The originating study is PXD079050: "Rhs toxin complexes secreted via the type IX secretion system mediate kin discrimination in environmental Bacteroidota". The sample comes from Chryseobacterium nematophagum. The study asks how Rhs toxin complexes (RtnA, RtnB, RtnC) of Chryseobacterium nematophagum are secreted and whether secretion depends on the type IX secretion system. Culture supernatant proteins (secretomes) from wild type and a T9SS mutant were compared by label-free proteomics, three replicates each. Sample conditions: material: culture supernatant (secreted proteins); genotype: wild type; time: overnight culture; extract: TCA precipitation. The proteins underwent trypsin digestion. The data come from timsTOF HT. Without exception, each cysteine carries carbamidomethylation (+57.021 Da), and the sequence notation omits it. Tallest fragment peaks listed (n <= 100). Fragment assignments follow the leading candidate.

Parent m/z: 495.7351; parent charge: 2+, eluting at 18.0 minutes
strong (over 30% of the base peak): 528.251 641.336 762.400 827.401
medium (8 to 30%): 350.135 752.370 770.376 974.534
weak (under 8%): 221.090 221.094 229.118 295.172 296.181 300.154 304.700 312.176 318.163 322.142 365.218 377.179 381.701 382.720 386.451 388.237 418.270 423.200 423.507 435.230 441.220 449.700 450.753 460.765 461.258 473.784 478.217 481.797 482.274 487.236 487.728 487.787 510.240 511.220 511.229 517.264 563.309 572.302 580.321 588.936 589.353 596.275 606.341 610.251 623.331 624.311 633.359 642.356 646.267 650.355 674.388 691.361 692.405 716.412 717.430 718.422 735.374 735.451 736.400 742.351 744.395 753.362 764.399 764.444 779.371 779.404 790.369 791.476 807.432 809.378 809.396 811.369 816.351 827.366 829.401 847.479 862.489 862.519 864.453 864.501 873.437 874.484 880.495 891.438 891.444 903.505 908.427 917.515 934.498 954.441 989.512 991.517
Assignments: 312.176 (y2 +HR), 441.220 (y3 +E), 528.251 (y4 +S), 641.336 (y5 +I), 770.376 (y6 +E), 827.401 (y7 +G), 221.094 (b2 +YG), 350.135 (b3 +E), 816.351 (b7), 510.240 (y4-H2O), 511.229 (y4-NH3), 623.331 (y5-H2O), 624.311 (y5-NH3), 752.370 (y6-H2O), 753.362 (y6-NH3), 377.179 (y6-NH3++), 809.396 (y7-H2O), 322.142 (a3), 300.154 (int. GEI)
Sequence: YGEISEHR (high)
Modifications: none; Chemical formula: C42H63N13O15; Calculated mass: 989.4567 Da; Mass error: -1.0 ppm; Backbone bonds with an ion: 7 of 7; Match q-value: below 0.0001; Neutral mass: 989.456 Da; Order not shown by the fragments: none